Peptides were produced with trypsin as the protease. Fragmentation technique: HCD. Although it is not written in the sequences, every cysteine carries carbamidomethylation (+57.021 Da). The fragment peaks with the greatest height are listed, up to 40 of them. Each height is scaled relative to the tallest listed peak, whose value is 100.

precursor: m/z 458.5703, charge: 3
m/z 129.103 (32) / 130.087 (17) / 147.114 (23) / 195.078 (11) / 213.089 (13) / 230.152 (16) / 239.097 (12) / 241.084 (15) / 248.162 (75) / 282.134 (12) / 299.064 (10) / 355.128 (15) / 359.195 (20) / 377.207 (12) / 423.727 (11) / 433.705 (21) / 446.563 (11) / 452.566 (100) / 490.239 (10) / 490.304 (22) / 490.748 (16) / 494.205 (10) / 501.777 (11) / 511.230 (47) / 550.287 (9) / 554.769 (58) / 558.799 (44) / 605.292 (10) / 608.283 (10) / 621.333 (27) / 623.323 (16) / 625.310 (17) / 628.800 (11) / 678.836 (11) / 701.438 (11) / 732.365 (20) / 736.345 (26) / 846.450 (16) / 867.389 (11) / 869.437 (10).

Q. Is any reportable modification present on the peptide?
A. No, nothing to report.

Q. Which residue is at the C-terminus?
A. Lysine, i.e. K.

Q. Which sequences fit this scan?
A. QENRPQMLETK, 0.99

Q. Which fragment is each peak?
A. 129.10 [y(1)-H2O+], 130.09 [y(1)-NH3+], 147.11 [y(1)+], 230.15 [y(2)-H2O+], 241.08 [b(2)-NH3+], 248.16 [y(2)+], 355.13 [b(3)-NH3+], 359.20 [y(3)-H2O+], 377.21 [y(3)+], 423.73 [y(7)++], 433.71 [b(7)-H2O++], 452.57 [precursor-H2O+++], 501.78 [y(8)++], 511.23 [b(4)-NH3+], 550.29 [y(9)-NH3++], 554.77 [b(9)-H2O++], 558.80 [y(9)++], 605.29 [b(10)-H2O++], 608.28 [b(5)-NH3+], 621.33 [y(5)+], 623.32 [y(10)++], 625.31 [b(5)+], 732.37 [y(6)-NH3+], 736.35 [b(6)-NH3+], 846.45 [y(7)+], 867.39 [b(7)-NH3+]

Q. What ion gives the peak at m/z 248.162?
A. m/z 248.162 is y(2)+: the last 2 residues (TK), charge 1+.

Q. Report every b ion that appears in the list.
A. b5.

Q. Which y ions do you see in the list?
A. y1, y2, y3, y5, y7, y8, y9 and y10.